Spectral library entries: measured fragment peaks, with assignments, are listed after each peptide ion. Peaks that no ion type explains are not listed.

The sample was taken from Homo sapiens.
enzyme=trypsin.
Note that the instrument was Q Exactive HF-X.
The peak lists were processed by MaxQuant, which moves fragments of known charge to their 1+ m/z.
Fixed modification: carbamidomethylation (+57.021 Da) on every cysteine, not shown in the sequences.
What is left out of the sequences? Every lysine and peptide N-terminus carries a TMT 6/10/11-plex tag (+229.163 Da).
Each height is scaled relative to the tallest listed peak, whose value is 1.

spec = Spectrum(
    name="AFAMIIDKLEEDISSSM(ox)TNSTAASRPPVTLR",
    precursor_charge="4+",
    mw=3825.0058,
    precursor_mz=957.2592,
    mz_values=[230.1702,1835.0024,682.4246,175.1190,650.3538,301.2071,1369.7542,519.3134,1928.0197,448.2758,1348.8066,991.5493,2771.4744,273.2123,763.4396,1719.9760,979.5682,1590.9299,1461.8947,876.5204,120.0807,1050.6046,1948.0884,2035.1198,1067.6322,908.5306,665.3981,420.2820,2172.0920,1814.9365,1238.6848],
    intensity_values=[1.000,0.807,0.636,0.569,0.457,0.370,0.349,0.342,0.304,0.291,0.284,0.279,0.234,0.187,0.186,0.180,0.162,0.158,0.151,0.125,0.125,0.123,0.119,0.117,0.117,0.112,0.110,0.102,0.092,0.087,0.076],
    ann=["whole tag","b12","y6","y1","b4","b1","y13","b3","y19-CH4SO","b2","b8","b7","y24-CH4SO","a1","b5","b11","y9-NH3","b10","b9","b6","F immonium","y10-NH3","b13","b14","y10","y8-NH3","y6-NH3","a2","y21-CH4SO","y18-CH4SO","y12-NH3"]
)
Estimated confidence: firm, 99%

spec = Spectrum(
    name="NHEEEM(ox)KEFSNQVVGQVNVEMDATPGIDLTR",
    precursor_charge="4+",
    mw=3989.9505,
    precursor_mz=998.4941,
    mz_values=[1977.9366,771.4357,2077.0051,2176.0742,1913.9370,2013.0059,1849.8787,943.5236,2361.1536,1318.6298,389.2505,1189.5873,1058.5480,872.4833,1648.8054,1949.9421,2233.0903,2112.0750,2049.0095,1959.9172,2059.9868,2297.1558,1785.8778,1501.7360,1735.8335,214.1185,1531.7384,504.2774,175.1189,186.0873,2169.0979,674.3833,285.1557,1831.8624,2159.0513,2460.2192,230.1699],
    intensity_values=[1.000,0.679,0.583,0.326,0.306,0.226,0.220,0.202,0.189,0.184,0.181,0.176,0.166,0.141,0.135,0.132,0.127,0.123,0.114,0.112,0.110,0.108,0.104,0.095,0.086,0.086,0.083,0.074,0.073,0.073,0.071,0.068,0.066,0.065,0.062,0.060,0.051],
    ann=["b12","y7","b13","b14","b12-CH4SO","b13-CH4SO","b11","y9","b16","y12","y3","y11","y10","y8","b9","a12","b15","b14-CH4SO","a13","b12-H2O","b13-NH3","b16-CH4SO","b11-CH4SO","b8","b10","int. VN","y14","y4","y1","int. GQ","b15-CH4SO","y6","int. VGQ","b11-H2O","b14-NH3","b17","whole tag"]
)
Estimated confidence: firm, 98%